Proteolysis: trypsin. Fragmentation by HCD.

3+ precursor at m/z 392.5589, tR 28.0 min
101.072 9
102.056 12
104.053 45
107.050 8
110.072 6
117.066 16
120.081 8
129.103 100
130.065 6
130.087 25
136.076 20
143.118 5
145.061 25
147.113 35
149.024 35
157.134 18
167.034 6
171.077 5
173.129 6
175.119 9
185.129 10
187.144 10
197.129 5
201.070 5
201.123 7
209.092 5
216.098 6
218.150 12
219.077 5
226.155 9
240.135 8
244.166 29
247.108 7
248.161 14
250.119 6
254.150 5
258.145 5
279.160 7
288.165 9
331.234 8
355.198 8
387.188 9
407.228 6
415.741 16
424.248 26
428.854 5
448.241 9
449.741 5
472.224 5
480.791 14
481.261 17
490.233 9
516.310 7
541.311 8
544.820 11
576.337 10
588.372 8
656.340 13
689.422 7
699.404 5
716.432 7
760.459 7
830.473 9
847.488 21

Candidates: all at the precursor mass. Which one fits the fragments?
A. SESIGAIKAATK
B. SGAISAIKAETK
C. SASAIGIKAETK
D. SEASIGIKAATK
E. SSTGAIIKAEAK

B, sequence SGAISAIKAETK. Matching the b and y ions to the spectrum gives 3 for A, 13 for B, 6 for C, 3 for D and 3 for E.

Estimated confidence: firm
Labelled peaks: imm(E) 102.056; a2 117.066; y1-H2O 129.103; y1-NH3 130.087; b2 145.061; y1 147.113; b3 216.098; y2 248.161; y8 2+ 424.248; y4 448.241; y9 2+ 480.791; y10 2+ 516.310; y11 2+ 544.820; y5 576.337; y6 689.422; y7 760.459; y8 847.488
Probable second peptide in the scan: MKETIMNQEKLAK (4+, m/z 391.71): y2 218.150; y3 331.234; b4 490.233; y5 588.372; y6 716.432; y7 830.473